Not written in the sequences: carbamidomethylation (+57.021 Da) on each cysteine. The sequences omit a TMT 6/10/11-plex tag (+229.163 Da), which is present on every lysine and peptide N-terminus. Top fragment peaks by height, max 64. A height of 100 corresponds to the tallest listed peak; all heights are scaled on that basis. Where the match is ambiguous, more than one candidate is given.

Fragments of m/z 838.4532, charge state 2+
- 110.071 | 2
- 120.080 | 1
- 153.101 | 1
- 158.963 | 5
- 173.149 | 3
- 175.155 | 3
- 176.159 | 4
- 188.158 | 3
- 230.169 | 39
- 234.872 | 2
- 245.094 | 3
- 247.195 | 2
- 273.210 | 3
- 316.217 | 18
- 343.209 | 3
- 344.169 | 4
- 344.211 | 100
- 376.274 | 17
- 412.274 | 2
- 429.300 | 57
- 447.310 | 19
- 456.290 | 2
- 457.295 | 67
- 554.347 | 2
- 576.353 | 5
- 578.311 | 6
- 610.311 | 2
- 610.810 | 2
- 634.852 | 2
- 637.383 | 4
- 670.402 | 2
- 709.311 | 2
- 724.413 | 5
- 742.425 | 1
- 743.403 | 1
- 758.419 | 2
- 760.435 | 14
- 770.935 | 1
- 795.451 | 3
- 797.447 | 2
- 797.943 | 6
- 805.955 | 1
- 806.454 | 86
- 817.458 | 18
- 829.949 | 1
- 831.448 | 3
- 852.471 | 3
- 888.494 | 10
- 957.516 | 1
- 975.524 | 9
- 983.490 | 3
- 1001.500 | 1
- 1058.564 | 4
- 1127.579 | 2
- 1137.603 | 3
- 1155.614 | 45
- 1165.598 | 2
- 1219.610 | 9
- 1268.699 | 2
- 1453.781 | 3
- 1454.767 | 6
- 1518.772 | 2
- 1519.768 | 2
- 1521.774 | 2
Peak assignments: 376.274 is y(1) +K, 447.310 is y(2) +A, 576.353 is y(3) +E, 760.435 is y(5) +PS, 817.458 is y(6) +G, 888.494 is y(7) +A, 975.524 is y(8) +S, 1219.610 is y(10) +PM[+15.9949], 610.311 is y(10) 2+, 344.211 is b(1) +N, 457.295 is b(2) +I, 554.347 is b(3) +P, 742.425 is y(5)-H2O, 743.403 is y(5)-NH3, 957.516 is y(8)-H2O, 1058.564 is y(9)-CH4SO, 1155.614 is y(10)-CH4SO, 578.311 is y(10)-CH4SO 2+, 1268.699 is y(11)-CH4SO, 637.383 is b(4)-CH4SO, 724.413 is b(5)-CH4SO, 795.451 is b(6)-CH4SO, 852.471 is b(7)-CH4SO, 1165.598 is b(10)-CH4SO, 316.217 is a(1), 429.300 is a(2), 806.454 is parent-CH4SO 2+, 245.094 is int PM[+15.9949], 230.169 is tag ion, 610.810 is y(10) 2+ iso1
Best hit: NIPM[+15.9949]SAGPSEAK
Assignment confidence: 99%
Modified residues: oxidation on M4 | Calculated monoisotopic mass: 1674.9017 Da | Share of listed intensity explained: 87% | Cleavages seen: 10 of 11 | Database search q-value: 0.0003 | Protein's organism: Mus musculus | Observed mass: 1674.892 Da | Residues the ladder does not order: P8-S9

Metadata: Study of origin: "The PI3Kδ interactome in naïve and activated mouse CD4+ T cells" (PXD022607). The sample was taken from Mus musculus. Peptides were produced with trypsin as the protease. Instrument used: Q Exactive Plus. Fragmentation used: HCD.